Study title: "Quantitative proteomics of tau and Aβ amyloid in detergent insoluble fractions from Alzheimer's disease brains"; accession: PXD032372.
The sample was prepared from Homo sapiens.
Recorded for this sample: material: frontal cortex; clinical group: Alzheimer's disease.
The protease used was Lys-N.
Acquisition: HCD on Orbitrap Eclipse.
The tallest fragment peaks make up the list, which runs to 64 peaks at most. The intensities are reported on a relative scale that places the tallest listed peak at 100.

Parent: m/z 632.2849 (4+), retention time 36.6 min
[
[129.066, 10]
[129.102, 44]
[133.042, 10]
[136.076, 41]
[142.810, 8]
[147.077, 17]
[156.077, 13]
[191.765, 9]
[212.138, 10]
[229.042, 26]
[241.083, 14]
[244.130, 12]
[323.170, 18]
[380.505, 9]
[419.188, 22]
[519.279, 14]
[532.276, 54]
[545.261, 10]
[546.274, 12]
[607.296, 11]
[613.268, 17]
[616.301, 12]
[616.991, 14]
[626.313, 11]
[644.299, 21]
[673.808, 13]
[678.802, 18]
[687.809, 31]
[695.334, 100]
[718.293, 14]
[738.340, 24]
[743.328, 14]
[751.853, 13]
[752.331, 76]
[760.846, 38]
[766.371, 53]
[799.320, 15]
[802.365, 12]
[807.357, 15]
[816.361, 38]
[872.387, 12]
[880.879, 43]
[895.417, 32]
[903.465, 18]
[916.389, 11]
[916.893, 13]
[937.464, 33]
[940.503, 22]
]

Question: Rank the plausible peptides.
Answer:
1) KTQEEGEERAESEQEAYLRED - very strong

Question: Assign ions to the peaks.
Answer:
m/z 695.334: y(5)
m/z 752.331: b(13) 2+
m/z 532.276: y(4)
m/z 766.371: y(6)
m/z 880.879: b(15) 2+
m/z 136.076: imm(Y)
m/z 816.361: b(14) 2+
m/z 895.417: y(7)
m/z 687.809: b(12) 2+
m/z 419.188: y(3)
m/z 644.299: b(11) 2+
m/z 678.802: b(12)-H2O 2+
m/z 807.357: b(14)-H2O 2+
m/z 743.328: b(13)-H2O 2+
m/z 916.893: b(16) 2+ iso1
m/z 244.130: b(4) 2+
m/z 616.301: b(5)
m/z 802.365: b(7)
m/z 916.389: b(16) 2+
m/z 212.138: b(2)-H2O